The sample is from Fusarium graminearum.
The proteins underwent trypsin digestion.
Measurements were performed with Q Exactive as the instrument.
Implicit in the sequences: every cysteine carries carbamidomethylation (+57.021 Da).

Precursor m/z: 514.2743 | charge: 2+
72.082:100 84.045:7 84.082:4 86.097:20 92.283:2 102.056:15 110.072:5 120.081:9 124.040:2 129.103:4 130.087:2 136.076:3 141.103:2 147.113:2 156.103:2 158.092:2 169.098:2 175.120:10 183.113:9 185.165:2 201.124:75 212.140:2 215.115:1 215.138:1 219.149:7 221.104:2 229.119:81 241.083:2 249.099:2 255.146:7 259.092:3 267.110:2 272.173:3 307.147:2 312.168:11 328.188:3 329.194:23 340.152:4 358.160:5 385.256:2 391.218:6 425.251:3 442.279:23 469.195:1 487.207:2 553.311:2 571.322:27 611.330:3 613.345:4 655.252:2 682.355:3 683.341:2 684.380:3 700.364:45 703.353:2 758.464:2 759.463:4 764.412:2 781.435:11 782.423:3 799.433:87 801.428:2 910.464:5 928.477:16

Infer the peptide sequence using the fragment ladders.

The precursor's neutral mass is 1026.534 Da, given m/z 514.2743 and charge 2+.

y series, C-terminal residue first, counted from water plus a proton (19.018):
y1 175.120: +156.102 = R
y2 272.173: +97.053 = P
y3 329.194: +57.021 = G
y4 442.279: +113.085 = L/I
y5 571.322: +129.043 = E
y6 700.364: +129.042 = E
y7 799.433: +99.069 = V
y8 928.477: +129.044 = E
Last y -> MH+ (whole peptide): 99.06 = V

b fragments, read from the N-terminus, starting with one proton (1.007):
b2 229.119: +228.112 = possibly D + L/I, or E + V, or M + P
b3 328.188: +99.069 = V

We match the spectrum to VEVEEIGPR, calculated mass 1026.535 Da. These steps cannot tell L from I.

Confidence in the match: almost certain, 99%
Matched peaks: {"72.08": "immonium V", "799.43": "y7", "229.12": "b2", "201.12": "a2", "700.36": "y6", "571.32": "y5", "442.28": "y4", "329.19": "y3", "86.10": "immonium L/I", "928.48": "y8", "102.06": "immonium E", "312.17": "y3-NH3", "175.12": "y1", "84.05": "immonium E-H2O", "255.15": "y2-NH3", "391.22": "y7-H2O++", "910.46": "y8-H2O", "358.16": "internal-EVE", "340.15": "internal-EVE-H2O", "682.36": "y6-H2O", "259.09": "internal-EE", "328.19": "b3", "425.25": "y4-NH3", "272.17": "y2", "158.09": "y1-NH3", "487.21": "internal-EVEE", "683.34": "y6-NH3", "553.31": "y5-H2O", "241.08": "internal-EE-H2O"}